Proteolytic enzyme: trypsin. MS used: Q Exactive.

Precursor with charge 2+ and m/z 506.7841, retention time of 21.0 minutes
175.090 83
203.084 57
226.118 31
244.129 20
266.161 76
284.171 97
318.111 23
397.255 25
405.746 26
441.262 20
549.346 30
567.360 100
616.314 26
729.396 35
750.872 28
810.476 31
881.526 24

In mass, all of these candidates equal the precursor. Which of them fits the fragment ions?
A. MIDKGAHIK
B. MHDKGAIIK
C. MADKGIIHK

Candidate C, MADKGIIHK. b and y ion matches: 4 for A, 2 for B and 11 for C.

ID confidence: high
Fragment annotation: y2 at 284.171; y3 at 397.255; y5 at 567.360; y7 at 810.476; y7 2+ at 405.746; y8 at 881.526; y8 2+ at 441.262; b2 at 203.084; b3 at 318.111; b6 at 616.314; b7 at 729.396; y2-H2O at 266.161; a2 at 175.090; DK internal at 244.129